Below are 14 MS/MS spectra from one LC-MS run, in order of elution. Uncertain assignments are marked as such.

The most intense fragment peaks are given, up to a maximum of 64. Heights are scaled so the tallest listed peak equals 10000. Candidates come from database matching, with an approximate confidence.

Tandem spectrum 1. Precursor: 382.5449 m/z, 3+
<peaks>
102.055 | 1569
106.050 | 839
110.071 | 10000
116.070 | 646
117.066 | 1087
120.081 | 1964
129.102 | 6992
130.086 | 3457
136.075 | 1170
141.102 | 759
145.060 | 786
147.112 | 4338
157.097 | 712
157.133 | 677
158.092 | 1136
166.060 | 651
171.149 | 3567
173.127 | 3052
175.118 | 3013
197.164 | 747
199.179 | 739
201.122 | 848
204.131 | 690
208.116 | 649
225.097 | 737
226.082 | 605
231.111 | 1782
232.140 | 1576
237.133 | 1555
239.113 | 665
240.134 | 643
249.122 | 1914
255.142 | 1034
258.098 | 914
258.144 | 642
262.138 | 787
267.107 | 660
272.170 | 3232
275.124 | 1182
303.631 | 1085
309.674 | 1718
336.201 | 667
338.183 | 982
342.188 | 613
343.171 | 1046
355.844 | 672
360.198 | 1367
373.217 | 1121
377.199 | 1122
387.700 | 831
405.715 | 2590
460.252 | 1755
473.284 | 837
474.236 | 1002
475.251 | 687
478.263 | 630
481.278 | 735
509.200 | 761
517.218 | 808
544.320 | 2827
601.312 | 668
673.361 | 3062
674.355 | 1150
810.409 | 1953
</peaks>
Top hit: VVHHEALQGR
ID confidence: 0.99
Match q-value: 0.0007 | Measured neutral mass: 1144.613 Da
Fragment assignments:
ion	m/z
imm H	110.071
a2	171.149
y6	673.361
y1	175.118
y5	544.320
y7(2+)	405.715
y7	810.409
y2	232.140
imm E	102.055
b4(2+)	237.133
y3	360.198
y1-NH3	158.092
y3-NH3	343.171
y8(2+)	474.236
y4	473.284
b3	336.201
y3-H2O	342.188

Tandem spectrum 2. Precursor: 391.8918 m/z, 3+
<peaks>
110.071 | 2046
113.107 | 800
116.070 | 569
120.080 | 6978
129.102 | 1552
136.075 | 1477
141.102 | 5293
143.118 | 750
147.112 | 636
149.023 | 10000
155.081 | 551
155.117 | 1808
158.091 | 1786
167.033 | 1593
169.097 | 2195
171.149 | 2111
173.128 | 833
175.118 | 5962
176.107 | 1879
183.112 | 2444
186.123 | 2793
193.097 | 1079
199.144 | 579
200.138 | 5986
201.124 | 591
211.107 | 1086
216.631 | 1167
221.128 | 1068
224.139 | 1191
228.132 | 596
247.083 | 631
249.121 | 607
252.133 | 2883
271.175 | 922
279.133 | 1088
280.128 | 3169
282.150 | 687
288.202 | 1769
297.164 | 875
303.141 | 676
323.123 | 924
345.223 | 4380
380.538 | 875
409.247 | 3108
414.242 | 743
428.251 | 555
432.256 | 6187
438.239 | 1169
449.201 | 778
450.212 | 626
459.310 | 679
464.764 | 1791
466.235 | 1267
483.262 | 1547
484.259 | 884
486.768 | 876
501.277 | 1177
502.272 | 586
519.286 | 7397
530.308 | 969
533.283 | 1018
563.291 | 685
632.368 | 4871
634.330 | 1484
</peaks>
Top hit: NLEK[+57.0215]LSSGLR
ID confidence: 0.75
Measured neutral mass: 1172.654 Da
Fragment assignments:
ion	m/z
y5	519.286
y4	432.256
a2	200.138
y1	175.118
y6	632.368
y3	345.223
y7(2+)	409.247
y8-H2O(2+)	464.764
y1-NH3	158.091
y2	288.202
y5-H2O	501.277
y4(2+)	216.631
b2-NH3	211.107
y9(2+)	530.308
y2-NH3	271.175
y4-H2O	414.242
b2	228.132
LEK[+57.0215] internal	428.251

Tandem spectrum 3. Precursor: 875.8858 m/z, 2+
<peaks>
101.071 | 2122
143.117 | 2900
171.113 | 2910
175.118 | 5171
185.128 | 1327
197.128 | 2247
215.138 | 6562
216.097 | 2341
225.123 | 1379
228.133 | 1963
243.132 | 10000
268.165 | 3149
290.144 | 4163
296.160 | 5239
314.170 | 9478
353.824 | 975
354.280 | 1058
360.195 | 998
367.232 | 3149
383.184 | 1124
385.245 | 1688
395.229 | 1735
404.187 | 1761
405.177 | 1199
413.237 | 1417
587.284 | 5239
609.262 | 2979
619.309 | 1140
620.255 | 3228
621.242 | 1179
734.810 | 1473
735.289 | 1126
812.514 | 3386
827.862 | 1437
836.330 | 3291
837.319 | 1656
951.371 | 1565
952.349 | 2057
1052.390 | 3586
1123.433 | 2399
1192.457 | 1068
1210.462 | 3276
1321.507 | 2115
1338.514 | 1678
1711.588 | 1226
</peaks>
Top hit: ELAVQSATDTNTDN[+0.9840]DR
ID confidence: 0.85
Next best: ELAVQSATDTN[+0.9840]TDNDR - 0.15
Measured neutral mass: 1749.757 Da
Fragment assignments under the best match:
ion	m/z
b2	243.132
b3	314.170
a2	215.138
b3-H2O	296.160
y1	175.118
y2	290.144
y9	1052.390
y7	836.330
y11	1210.462
AV internal	171.113
AV-CO internal	143.117
y10	1123.433
QS internal	216.097
imm Q	101.071
y12-NH3	1321.507
VQ internal	228.133
b4-H2O	395.229
a4	385.245
y12	1338.514
y8	951.371
b4	413.237
b2-H2O	225.123
LA internal	185.128
y3	405.177
y5	621.242
y6	735.289
y11-H2O	1192.457

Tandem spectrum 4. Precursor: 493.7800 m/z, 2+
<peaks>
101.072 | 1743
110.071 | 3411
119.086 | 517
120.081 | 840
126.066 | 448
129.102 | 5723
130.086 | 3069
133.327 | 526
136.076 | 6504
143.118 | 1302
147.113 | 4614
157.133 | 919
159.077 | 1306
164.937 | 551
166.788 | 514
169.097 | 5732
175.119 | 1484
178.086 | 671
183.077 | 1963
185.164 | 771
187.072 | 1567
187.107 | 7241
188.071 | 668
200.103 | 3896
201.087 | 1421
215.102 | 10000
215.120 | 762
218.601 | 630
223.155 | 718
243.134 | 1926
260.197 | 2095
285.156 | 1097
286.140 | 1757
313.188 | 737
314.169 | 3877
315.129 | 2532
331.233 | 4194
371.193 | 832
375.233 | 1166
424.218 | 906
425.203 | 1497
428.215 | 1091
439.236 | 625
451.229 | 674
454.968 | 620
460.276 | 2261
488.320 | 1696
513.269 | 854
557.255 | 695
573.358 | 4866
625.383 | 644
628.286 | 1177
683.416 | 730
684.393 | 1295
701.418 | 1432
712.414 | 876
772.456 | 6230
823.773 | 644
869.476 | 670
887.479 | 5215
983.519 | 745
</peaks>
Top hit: none found
Measured neutral mass: 985.545 Da

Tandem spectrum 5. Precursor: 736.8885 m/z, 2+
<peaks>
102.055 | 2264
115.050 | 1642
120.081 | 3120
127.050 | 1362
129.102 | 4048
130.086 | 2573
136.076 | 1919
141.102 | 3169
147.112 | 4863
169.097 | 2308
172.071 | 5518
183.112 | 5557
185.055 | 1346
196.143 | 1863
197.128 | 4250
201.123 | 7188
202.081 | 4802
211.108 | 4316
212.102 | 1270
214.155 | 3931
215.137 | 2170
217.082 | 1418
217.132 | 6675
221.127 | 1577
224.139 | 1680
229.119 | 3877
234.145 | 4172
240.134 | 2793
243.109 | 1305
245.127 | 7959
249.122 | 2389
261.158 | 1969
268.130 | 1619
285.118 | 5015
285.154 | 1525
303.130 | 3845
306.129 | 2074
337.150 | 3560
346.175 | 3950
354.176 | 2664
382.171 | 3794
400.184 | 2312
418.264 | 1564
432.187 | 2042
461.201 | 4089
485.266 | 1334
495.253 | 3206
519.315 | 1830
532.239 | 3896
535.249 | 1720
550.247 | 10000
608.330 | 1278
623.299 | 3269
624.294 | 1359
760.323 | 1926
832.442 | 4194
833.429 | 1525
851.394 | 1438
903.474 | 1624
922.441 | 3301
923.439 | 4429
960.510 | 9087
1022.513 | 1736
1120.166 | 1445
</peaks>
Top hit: EVGNIGAGNAATALSK
ID confidence: 0.99
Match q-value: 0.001 | Measured neutral mass: 1471.762 Da
Fragment assignments:
ion	m/z
y11	960.510
a2	201.123
y1	147.112
b2-H2O	211.108
y9	832.442
y2	234.145
y1-H2O	129.102
b2	229.119
b4-H2O	382.171
b5-H2O	495.253
y1-NH3	130.086
b4	400.184
a1	102.055
y5	519.315
y10	903.474
b3-H2O	268.130
y4	418.264
GNI internal	285.154
b7-NH3	624.294
AGN internal	243.109

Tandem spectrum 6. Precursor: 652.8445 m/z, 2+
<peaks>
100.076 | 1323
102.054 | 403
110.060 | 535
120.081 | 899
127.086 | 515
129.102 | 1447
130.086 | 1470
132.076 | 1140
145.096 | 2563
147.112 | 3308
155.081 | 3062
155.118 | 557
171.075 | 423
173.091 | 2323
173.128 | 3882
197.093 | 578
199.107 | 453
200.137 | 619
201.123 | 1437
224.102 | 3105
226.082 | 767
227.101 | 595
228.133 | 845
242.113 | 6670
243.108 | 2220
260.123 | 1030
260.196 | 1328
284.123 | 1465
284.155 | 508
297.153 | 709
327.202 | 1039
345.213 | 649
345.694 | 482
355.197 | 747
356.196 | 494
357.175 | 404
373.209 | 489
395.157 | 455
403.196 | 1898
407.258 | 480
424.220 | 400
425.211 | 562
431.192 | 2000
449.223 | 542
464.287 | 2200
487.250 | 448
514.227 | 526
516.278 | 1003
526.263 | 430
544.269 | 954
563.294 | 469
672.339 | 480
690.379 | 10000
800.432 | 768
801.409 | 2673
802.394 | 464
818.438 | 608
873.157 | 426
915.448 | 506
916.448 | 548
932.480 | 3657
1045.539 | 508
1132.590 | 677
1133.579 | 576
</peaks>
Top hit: no confident match
Measured neutral mass: 1303.674 Da

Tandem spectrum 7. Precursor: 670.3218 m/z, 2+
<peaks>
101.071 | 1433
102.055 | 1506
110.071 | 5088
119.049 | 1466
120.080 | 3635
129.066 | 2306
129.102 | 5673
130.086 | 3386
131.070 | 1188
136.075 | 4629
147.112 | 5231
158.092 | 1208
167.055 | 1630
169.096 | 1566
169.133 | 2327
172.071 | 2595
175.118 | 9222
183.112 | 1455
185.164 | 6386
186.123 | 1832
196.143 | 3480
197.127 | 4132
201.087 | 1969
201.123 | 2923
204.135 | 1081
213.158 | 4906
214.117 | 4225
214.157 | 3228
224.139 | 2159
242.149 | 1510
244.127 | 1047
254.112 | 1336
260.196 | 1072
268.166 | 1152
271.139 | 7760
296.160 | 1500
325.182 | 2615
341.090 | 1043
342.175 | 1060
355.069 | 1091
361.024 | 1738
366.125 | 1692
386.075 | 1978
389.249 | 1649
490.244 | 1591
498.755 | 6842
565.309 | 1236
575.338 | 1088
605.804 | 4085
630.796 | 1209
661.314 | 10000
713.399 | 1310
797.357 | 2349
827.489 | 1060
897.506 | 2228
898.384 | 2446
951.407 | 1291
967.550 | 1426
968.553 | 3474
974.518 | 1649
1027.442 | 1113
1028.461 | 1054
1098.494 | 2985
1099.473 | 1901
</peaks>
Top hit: QLAETC[+57.0215]AN[+0.9840]YLR
ID confidence: 0.35
Measured neutral mass: 1338.629 Da
Fragment assignments:
ion	m/z
precursor-H2O(2+)	661.314
y1	175.118
imm Y	136.075
a2	214.157
y6	797.357
b2-H2O	224.139
b2	242.149
imm E	102.055
b3-NH3	296.160
a1	101.071
y1-NH3	158.092
y8	1027.442

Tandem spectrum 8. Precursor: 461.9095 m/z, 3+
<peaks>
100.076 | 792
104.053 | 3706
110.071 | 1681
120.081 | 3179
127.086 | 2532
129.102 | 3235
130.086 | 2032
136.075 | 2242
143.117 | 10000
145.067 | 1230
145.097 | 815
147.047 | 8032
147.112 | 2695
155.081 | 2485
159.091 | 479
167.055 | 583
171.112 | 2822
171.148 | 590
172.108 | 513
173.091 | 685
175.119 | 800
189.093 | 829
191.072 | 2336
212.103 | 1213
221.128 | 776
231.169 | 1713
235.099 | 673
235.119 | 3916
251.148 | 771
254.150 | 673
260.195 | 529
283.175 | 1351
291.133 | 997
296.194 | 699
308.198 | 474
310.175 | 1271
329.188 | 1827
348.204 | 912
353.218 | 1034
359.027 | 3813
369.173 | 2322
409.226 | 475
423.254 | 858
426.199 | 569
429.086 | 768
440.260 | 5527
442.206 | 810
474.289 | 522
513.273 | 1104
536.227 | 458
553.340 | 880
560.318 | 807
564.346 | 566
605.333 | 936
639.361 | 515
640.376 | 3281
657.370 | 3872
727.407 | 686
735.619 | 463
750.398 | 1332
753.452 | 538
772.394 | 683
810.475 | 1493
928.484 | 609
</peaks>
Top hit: GLMGPGVDPHLYK
ID confidence: 0.99
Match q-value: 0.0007 | Measured neutral mass: 1382.707 Da
Fragment assignments:
ion	m/z
a2	143.117
y5	657.370
imm M	104.053
y1-H2O	129.102
b2	171.112
y1	147.112
PGVD internal	369.173
imm Y	136.075
y1-NH3	130.086
y5(2+)	329.188
imm H	110.071
y2	310.175
GPG internal	212.103
y9(2+)	513.273
PHL internal	348.204
y3	423.254
y4	560.318
y6	772.394
PGV internal	254.150
y8	928.484

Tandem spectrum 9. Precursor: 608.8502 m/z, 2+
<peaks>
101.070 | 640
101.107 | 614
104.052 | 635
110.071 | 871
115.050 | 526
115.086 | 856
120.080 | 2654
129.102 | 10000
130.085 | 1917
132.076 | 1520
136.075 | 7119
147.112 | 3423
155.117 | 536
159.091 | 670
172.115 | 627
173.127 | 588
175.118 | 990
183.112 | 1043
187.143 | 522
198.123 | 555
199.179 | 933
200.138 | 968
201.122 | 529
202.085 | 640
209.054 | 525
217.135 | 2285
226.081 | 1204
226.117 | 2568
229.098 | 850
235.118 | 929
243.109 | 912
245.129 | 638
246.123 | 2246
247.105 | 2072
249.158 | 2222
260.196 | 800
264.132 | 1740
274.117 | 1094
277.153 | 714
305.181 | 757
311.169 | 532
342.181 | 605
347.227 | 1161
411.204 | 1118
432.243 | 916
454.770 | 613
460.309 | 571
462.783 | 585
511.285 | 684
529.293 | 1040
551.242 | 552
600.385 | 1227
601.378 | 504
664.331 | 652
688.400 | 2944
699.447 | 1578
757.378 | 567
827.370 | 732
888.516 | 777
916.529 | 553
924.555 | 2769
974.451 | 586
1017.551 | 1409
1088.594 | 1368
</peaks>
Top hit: QYPQVLVNVR as its M+1 isotope
ID confidence: 0.65
Measured neutral mass: 1215.686 Da (M+1 peak)
Fragment assignments:
ion	m/z
imm Y	136.075
y8	924.555
a2	264.132
y6	699.447
y5	600.385
b2-H2O	274.117
y1	175.118
a1	101.070
y8(2+)	462.783

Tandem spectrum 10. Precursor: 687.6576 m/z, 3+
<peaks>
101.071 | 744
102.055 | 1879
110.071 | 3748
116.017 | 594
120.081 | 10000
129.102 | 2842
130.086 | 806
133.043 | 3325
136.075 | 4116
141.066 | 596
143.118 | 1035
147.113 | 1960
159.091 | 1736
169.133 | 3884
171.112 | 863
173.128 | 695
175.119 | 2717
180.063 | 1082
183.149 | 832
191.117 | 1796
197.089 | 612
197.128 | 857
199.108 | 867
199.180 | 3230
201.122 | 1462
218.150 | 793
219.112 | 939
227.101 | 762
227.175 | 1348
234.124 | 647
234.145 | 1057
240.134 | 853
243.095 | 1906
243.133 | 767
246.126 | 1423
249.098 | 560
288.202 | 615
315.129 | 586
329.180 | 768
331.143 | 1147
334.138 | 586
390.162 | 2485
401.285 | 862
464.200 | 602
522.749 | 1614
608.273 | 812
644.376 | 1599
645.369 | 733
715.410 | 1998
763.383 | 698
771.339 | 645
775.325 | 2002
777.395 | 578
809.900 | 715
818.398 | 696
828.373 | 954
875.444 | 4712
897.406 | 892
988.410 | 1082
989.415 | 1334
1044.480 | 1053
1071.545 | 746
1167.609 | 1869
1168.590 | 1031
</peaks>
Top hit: LIDEHGYC[+57.0215]PVC[+57.0215]ANELLR as its M+2 isotope
ID confidence: 0.99
Measured neutral mass: 2059.951 Da (M+2 peak)
Fragment assignments:
ion	m/z
y7	875.444
imm Y	136.075
imm H	110.071
imm C(cam)	133.043
a2	199.180
y1	175.119
y6	715.410
imm E	102.055
y5	644.376
b2	227.175
b8+i	989.415
VC[+57.0215]A internal	331.143
b8	988.410
b7	828.373
y3	401.285
y9	1071.545
y2	288.202
ANE internal	315.129

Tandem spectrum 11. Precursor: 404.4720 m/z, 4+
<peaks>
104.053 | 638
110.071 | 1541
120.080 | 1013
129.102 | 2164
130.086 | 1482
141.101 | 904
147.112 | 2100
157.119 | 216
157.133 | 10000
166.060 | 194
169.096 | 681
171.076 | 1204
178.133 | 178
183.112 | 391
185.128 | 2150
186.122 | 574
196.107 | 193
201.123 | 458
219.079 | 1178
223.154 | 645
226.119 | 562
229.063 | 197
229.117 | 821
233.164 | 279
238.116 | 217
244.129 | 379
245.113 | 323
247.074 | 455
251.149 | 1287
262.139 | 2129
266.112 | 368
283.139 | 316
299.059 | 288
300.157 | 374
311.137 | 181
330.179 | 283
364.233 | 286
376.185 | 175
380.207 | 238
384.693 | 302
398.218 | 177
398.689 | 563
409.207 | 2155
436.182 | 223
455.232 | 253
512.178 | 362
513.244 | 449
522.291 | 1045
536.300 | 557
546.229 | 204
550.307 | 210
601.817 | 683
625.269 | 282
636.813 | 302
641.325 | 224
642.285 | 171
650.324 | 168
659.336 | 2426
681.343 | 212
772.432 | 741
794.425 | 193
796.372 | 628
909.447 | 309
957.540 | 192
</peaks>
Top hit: LAIDMNK[+57.0215]IHIFDK
ID confidence: 0.90
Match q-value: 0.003 | Measured neutral mass: 1613.859 Da
Fragment assignments:
ion	m/z
a2	157.133
y10(2+)	659.336
y1-H2O	129.102
y3	409.207
b2	185.128
y2	262.139
y1	147.112
imm H	110.071
y1-NH3	130.086
IH internal	251.149
DM-CO internal	219.079
y4	522.291
imm F	120.080
ID internal	229.117
y6	772.432
y9(2+)	601.817
IH-CO internal	223.154
imm M	104.053
y8(2+)	536.300
ID-CO internal	201.123
DM internal	247.074
HIFD internal	513.244
y2-H2O	244.129
y2-NH3	245.113
IHI internal	364.233
y5(2+)	330.179
NK[+57.0215]IH internal	550.307
DMNK[+57.0215] internal	546.229
y7	957.540
HIF internal	398.218
IFD internal	376.185
y10-H2O(2+)	650.324

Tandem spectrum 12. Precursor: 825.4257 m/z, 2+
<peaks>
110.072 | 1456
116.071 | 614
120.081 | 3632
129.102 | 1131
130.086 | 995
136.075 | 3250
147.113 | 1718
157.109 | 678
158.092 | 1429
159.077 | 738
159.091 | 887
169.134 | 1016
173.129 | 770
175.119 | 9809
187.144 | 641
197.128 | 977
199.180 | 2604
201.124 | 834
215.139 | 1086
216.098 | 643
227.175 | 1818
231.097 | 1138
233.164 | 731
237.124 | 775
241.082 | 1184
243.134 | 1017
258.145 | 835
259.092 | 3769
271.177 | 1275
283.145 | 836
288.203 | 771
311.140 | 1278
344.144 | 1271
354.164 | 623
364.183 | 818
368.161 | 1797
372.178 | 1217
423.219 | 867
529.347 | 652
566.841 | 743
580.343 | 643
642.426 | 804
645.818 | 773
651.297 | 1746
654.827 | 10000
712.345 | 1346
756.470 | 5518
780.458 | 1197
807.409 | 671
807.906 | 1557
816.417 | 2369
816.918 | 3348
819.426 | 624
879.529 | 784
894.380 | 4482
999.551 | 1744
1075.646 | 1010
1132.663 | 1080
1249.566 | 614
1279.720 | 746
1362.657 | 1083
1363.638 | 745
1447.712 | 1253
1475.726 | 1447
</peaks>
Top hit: LLDSAEAGDNIGALLR plus a sodium ion in place of a proton (+21.982 Da), site not determined
ID confidence: 0.90
Measured neutral mass: 1648.837 Da
Fragment assignments:
ion	m/z
y1	175.119
y7	756.470
b9	894.380
precursor-NH3(2+)	816.918
a2	199.180
precursor-H2O(2+)	816.417
b2	227.175
b6	651.297
y10	999.551
b15	1475.726
y1-NH3	158.092
y14(2+)	712.345
y2-NH3	271.177
b14	1362.657
b3	364.183
y6	642.426
y2	288.203
SA internal	159.077
y1-H2O	157.109
y5	529.347
b13	1249.566

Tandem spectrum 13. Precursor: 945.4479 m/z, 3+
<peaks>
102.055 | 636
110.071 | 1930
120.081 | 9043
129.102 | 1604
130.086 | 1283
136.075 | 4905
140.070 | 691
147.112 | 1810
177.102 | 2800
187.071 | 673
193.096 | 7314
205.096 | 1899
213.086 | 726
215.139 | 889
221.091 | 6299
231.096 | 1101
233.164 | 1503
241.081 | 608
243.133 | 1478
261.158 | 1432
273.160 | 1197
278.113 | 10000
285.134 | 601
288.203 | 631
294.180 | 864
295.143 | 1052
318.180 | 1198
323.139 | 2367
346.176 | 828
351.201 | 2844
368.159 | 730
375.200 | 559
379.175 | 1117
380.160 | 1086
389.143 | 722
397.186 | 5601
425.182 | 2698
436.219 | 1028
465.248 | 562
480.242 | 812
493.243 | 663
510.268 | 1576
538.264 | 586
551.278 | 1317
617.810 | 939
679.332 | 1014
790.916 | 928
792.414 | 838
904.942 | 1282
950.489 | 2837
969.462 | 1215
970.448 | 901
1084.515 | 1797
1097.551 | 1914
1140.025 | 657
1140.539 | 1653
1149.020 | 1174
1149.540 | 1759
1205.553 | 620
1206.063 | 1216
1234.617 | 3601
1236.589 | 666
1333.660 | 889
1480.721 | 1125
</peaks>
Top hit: none found
Measured neutral mass: 2833.322 Da

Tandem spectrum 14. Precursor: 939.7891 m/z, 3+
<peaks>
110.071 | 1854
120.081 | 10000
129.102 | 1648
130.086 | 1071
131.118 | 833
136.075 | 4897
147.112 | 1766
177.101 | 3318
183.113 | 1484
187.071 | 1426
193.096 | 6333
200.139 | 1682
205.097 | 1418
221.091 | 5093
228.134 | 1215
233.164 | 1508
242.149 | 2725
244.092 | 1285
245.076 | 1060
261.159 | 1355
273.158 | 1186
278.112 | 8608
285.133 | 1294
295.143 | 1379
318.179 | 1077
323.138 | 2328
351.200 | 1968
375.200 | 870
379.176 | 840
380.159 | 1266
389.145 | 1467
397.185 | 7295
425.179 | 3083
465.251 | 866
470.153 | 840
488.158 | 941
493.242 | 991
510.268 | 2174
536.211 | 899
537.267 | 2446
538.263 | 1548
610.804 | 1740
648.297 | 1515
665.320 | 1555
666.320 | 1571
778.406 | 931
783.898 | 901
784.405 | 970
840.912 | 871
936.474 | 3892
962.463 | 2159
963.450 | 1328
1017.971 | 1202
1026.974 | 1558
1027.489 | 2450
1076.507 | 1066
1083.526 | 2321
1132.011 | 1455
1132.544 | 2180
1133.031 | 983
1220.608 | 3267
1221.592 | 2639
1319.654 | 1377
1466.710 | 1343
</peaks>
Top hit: none found
Measured neutral mass: 2816.345 Da

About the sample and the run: The proteins underwent trypsin digestion. Fragmentation by HCD; spectra measured on Q Exactive.